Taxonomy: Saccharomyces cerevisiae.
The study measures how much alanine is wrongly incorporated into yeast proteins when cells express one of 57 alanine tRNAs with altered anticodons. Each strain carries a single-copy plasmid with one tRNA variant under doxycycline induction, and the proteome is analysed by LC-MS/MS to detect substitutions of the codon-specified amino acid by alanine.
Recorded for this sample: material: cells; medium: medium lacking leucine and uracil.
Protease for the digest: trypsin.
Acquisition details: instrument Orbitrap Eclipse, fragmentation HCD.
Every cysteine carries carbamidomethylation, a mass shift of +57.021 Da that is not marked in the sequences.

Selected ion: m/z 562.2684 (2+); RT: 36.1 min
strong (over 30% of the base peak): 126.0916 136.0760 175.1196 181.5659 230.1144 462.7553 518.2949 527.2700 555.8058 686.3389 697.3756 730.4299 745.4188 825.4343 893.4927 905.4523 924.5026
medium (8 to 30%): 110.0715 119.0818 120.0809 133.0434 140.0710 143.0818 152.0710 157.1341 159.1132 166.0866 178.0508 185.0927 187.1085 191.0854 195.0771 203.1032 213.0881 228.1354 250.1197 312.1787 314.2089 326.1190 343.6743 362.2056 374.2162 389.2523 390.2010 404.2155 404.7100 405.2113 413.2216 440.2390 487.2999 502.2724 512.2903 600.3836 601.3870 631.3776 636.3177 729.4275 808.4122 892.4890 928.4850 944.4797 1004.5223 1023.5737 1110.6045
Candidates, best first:
* SMCNIETLR [90%]
Elemental formula: C44H78N14O16S2
Error: +5.4 ppm
Intensity explained: 16%
Cleavages seen: 6 of 8
From protein: Chromatin structure-remodeling complex protein RSC3 (RSC3, Q06639)
Taxon: Saccharomyces cerevisiae
Observed mass: 1122.522 Da
Stretches of unproven order: S1-M2, T7-L8
Peak annotations:
133.0434: imm C(cam)
175.1196: y1
191.0854: a2
389.2523: y3
518.2949: y4
631.3776: y5
745.4188: y6
905.4523: y7
Further peaks fit a co-eluting peptide: TQYELIAQR, charge 2, m/z 561.30; its peaks: b2 230.1144, y3 374.2162, y4 487.2999, y5 600.3836, y6 729.4275, y7 892.4890